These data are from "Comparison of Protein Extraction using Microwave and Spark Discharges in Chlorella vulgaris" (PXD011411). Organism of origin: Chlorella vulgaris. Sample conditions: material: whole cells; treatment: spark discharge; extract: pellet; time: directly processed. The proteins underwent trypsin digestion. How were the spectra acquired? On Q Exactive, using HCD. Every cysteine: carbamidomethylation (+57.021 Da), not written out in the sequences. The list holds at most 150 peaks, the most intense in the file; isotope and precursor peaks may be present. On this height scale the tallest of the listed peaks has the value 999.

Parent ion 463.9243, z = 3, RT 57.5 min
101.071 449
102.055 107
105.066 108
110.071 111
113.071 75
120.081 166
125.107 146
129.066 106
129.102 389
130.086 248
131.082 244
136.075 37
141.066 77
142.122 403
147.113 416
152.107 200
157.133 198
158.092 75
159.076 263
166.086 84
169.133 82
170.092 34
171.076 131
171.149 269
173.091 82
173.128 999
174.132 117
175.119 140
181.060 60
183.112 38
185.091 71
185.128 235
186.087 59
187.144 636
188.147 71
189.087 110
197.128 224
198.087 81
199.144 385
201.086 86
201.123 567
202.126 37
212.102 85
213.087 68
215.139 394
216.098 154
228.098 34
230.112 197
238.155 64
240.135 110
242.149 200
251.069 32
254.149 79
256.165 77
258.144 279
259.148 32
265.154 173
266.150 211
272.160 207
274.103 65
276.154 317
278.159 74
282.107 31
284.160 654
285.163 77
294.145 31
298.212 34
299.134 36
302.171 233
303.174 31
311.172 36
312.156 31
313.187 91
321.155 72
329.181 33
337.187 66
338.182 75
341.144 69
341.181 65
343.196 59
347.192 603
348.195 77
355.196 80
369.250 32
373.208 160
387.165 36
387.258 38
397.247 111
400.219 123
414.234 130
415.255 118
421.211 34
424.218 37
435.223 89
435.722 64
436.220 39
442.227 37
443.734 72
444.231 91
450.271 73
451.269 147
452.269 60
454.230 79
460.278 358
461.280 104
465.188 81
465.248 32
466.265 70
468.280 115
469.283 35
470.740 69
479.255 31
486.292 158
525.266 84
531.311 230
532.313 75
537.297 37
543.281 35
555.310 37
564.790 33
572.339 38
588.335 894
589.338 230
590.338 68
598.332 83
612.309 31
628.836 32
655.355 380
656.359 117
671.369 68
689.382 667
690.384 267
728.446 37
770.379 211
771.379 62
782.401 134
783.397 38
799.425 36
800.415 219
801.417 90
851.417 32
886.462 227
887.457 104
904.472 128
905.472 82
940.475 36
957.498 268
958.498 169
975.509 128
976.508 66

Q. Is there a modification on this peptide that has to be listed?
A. Nope.

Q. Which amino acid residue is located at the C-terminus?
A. K, that is, lysine.

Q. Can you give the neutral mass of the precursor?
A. Take the m/z, subtract 1.00728, multiply what remains by 3, and you get 1388.751 Da.

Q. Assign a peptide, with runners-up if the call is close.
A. LTSLASQTGALAEK (very strong, 99%)

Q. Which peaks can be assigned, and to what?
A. 101.071 immonium Q, 102.055 immonium E, 129.066 internal GA, 129.102 y_1-H2O+, 130.086 y_1-NH3+, 131.082 internal AS-CO, 141.066 internal AS-H2O, 147.113 y_1+, 157.133 internal LA-CO, 159.076 internal AS, 171.076 internal TS-H2O, 173.091 internal AE-CO, 173.128 internal SL-CO, 174.132 internal SL-CO iso1, 183.112 internal SL-H2O, 185.128 internal LA, 187.144 a_2+, 188.147 a_2+ iso1, 189.087 internal TS, 197.128 b_2-H2O+, 198.087 internal SQ-H2O, 201.086 internal AE, 201.123 internal SL, 202.126 internal SL iso1, 212.102 internal QT-H2O, 215.139 b_2+, 216.098 internal SQ, 230.112 internal QT, 242.149 internal GAL, 254.149 internal SLA-H2O, 256.165 internal ALA, 258.144 y_2-H2O+, 259.148 y_2-H2O+ iso1, 272.160 internal SLA, 276.154 y_2+, 284.160 b_3-H2O+, 285.163 b_3-H2O+ iso1, 302.171 b_3+, 303.174 b_3+ iso1, 313.187 internal GALA, 329.181 y_3-H2O+, 343.196 internal TGAL, 347.192 y_3+, 348.195 y_3+ iso1, 373.208 internal TSLA, 387.258 a_4+, 397.247 b_4-H2O+, 400.219 y_8-H2O++, 415.255 b_4+, 443.734 y_9-H2O++, 444.231 y_9-NH3++, 460.278 y_4+, 461.280 y_4+ iso1, 468.280 b_5-H2O+, 469.283 b_5-H2O+ iso1, 479.255 y_10-H2O++, 486.292 b_5+, 531.311 y_5+, 532.313 y_5+ iso1, 555.310 b_6-H2O+, 588.335 y_6+, 589.338 y_6+ iso1, 590.338 y_6+ iso2, 671.369 y_7-H2O+, 689.382 y_7+, 690.384 y_7+ iso1, 799.425 y_8-H2O+, 800.415 y_8-NH3+, 801.417 y_8-NH3+ iso1, 886.462 y_9-H2O+, 904.472 y_9+, 905.472 y_9+ iso1, 957.498 y_10-H2O+, 958.498 y_10-H2O+ iso1, 975.509 y_10+, 976.508 y_10+ iso1

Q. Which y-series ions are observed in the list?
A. y1, y2, y3, y4, y5, y6, y7, y9 and y10.

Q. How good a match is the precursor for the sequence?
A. The theoretical value, m/z 463.9243, yields a relative error of 0.0 ppm.